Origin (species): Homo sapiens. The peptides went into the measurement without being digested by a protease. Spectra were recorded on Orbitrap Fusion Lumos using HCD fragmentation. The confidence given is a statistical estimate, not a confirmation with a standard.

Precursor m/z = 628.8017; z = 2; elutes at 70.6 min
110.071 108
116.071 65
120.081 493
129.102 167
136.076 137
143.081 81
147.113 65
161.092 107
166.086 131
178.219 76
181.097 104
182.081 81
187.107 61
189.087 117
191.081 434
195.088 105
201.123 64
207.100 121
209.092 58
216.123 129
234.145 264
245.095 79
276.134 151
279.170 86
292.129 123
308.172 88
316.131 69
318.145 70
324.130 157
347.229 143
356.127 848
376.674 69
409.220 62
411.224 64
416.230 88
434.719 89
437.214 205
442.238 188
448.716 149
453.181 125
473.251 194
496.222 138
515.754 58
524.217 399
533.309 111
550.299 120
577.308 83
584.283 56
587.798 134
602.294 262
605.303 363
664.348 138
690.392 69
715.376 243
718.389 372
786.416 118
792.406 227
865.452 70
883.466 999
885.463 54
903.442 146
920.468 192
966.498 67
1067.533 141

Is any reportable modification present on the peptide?
Yes - oxidation on M3.

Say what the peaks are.
y1 (166.09), y2 (279.17), y3 (416.23), y4 (473.25), y5 (602.29), y6 (715.38), y7 (786.42), y8 (883.47), y8++ (442.24), y9++ (515.75), y5-H2O (584.28), y8-H2O (865.45), y9-CH4SO (966.50), b2-H2O (209.09), b3-H2O (356.13), b4-H2O (453.18), b5-H2O (524.22), GH internal (195.09), PM[Oxidation] internal (245.10), GHI internal (308.17), M[Oxidation]PA internal (316.13), EGH internal (324.13), PALE internal (411.22), LEGH internal (437.21), PALEGH internal (605.30), H immonium (110.07), F immonium (120.08)

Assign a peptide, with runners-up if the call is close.
1. EPM[Oxidation]PALEGHIF (confidence 0.99)
Further peaks fit a co-eluting peptide: STFQQMWISK [z=2] - y1 (147.11), b2 (189.09), y2 (234.15), y3 (347.23), y4 (533.31), y5 (664.35), y6 (792.41), y7 (920.47), y8 (1067.53)